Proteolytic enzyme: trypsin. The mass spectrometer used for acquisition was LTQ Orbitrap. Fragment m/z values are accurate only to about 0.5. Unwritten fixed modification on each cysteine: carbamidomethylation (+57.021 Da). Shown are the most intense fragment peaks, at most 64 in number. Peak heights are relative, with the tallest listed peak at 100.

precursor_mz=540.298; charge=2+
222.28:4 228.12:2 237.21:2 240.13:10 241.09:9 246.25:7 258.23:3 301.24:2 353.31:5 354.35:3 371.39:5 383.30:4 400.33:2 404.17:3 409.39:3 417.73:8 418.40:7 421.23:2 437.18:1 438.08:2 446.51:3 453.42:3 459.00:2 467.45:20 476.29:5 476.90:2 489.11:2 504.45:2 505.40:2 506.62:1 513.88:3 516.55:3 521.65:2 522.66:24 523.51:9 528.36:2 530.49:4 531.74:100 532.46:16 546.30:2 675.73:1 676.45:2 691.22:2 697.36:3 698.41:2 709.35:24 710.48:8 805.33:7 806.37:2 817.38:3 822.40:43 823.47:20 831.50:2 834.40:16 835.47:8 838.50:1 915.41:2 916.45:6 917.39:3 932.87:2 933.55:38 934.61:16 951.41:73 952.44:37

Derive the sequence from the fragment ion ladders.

Precursor neutral mass is 1078.581 Da (m/z 540.298, charge state 2+).

y-ion series, C-terminus onward, starting at 19.018 (water plus a proton):
y2 246.25: +227.23 = possibly A + R, or K/Q + V, or L/I + N (order not shown)
y3 383.30: +137.05 = H
y4 546.30: +163.00 = Y
y5 709.35: +163.05 = Y
y6 822.40: +113.05 = L/I
y7 951.41: +129.01 = E
Last y ion to MH+: 128.18 = K/Q

Stepping through the b ions from the N-terminus, beginning from a proton (1.007):
b2 258.23: +257.22 = possibly A + W, or C(+57.02) + P, or E + K/Q, or R + T (order not shown)
b3 371.39: +113.16 = L/I
b5 697.36: +325.97 = tentatively Y + Y
b6 834.40: +137.04 = H
b7 933.55: +99.15 = V
From the last b ion up to MH+ less water: 128.03 = K/Q

KEIYYHVK, calculated mass 1078.581 Da, is the peptide that was matched. The ladders do not distinguish L from I or K from Q.

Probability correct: 99%
Peak labels: 240.13 b2-18; 246.25 y2; 258.23 b2; 353.31 b3-18; 371.39 b3; 383.30 y3; 467.45 b7^2 or y7-18^2; 476.29 y7^2; 531.74 p-18^2; 546.30 y4; 697.36 b5; 698.41 b5 iso1; 709.35 y5; 710.48 y5 iso1; 805.33 y6-17; 806.37 y6-17 iso1; 817.38 b6-17; 822.40 y6; 823.47 y6 iso1; 834.40 b6; 835.47 b6 iso1; 915.41 b7-18; 916.45 b7-17; 917.39 b7-17 iso1; 933.55 b7; 934.61 b7 iso1; 951.41 y7; 952.44 y7 iso1